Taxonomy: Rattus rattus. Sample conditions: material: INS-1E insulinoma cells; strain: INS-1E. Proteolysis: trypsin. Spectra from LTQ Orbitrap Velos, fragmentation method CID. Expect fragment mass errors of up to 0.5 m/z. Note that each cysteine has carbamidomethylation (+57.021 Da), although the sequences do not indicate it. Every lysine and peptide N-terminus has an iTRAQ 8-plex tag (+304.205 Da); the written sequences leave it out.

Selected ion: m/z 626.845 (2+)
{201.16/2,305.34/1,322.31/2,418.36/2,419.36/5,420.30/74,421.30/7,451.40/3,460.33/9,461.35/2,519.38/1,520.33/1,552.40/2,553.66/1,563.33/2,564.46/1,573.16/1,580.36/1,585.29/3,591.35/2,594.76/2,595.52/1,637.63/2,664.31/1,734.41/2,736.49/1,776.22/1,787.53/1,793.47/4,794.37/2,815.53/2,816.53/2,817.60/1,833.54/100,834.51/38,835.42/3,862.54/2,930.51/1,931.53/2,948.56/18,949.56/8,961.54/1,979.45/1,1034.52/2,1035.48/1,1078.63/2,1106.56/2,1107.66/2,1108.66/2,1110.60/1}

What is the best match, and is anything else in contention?
DPFESVVR 0.99

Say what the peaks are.
m/z 833.54: y7
m/z 420.30: b1
m/z 834.51: y7 isotope
m/z 460.33: y4
m/z 421.30: b1 isotope
m/z 793.47: b4
m/z 815.53: y7-H2O
m/z 1078.63: b7
m/z 794.37: b4 isotope
m/z 461.35: y4 isotope

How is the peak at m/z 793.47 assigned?
Peak m/z 793.47 -> b4: the first 4 residues (DPFE), charge 1+.

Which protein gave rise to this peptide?
Putative pre-mRNA-splicing factor ATP-dependent RNA helicase DHX32 (Dhx32, A6HX39, Rattus norvegicus), residues 261 to 268.

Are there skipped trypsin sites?
No.